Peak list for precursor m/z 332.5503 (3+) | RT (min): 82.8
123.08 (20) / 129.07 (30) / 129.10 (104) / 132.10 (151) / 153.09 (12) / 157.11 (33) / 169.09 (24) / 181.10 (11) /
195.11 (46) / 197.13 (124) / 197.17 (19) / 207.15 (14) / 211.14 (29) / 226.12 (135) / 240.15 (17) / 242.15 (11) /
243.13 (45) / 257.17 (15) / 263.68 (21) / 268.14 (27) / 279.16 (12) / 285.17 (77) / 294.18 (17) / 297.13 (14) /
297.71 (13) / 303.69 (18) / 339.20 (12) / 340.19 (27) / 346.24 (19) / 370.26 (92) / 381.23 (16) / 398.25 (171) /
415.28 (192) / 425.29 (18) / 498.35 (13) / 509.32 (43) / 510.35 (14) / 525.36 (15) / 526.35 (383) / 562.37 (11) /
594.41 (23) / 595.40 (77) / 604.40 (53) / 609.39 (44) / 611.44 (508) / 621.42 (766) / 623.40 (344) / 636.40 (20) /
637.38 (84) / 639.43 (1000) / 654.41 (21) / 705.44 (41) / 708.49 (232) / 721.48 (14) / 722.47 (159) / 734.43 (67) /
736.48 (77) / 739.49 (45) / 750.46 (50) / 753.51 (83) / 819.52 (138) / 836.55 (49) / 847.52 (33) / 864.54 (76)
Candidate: RQLKLPQI (firm, 99%)
PTMs: none
Chemical formula: C45H82N14O11
Monoisotopic mass: 994.6287 Da
Intensity explained: 66%
Bonds covered: 6 of 7
Species: Homo sapiens
Labelled peaks: 639.43 = b5+, 621.42 = b5-H2O+, 611.44 = a5+, 526.35 = b4+, 708.49 = a6+, 398.25 = b3+, 132.10 = y1+, 226.12 = internal PQ, 370.26 = a3+, 285.17 = b2+, 736.48 = b6+, 864.54 = b7+, 836.55 = a7+, 243.13 = y2-NH3+, 509.32 = b4-NH3+, 847.52 = b7-NH3+, 211.14 = internal LP, 340.19 = y3-NH3+, 268.14 = b2-NH3+, 263.68 = b4++, 381.23 = b3-NH3+, 257.17 = a2+, 498.35 = a4+, 339.20 = y3-H2O+, 242.15 = y2-H2O+

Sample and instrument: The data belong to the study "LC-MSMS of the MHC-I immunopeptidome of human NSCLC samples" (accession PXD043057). The sample analysed here came from Homo sapiens. Sample details: material: lung tumor tissue; clinical group: non-small cell lung carcinoma; extract: MHC class I immunoprecipitation (W6/32), eluted peptides. Protease: none. Instrument | orbitrap.